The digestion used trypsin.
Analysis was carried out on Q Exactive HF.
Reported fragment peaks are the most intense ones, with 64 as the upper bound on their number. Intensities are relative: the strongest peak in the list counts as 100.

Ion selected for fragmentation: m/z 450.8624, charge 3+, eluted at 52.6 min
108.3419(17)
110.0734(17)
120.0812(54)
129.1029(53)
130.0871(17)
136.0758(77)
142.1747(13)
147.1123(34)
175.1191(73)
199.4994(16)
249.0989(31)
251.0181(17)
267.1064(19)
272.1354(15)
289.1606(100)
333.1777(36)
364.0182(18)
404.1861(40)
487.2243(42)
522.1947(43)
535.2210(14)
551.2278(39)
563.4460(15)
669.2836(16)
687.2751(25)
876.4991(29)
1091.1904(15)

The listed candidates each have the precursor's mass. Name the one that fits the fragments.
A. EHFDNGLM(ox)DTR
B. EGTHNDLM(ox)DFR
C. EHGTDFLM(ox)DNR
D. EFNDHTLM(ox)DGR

C, EHGTDFLM(ox)DNR. Matching the b and y ions to the spectrum gives 2 for A, 1 for B, 6 for C and 1 for D.

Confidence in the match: high
Ion assignments: 110.07 [imm(H)], 120.08 [imm(F)], 175.12 [y1], 249.10 [b2-H2O], 267.11 [b2], 272.14 [y2-NH3], 289.16 [y2], 404.19 [y3], 487.22 [y4-CH4SO], 522.19 [b5-H2O], 551.23 [y4], 687.28 [b6]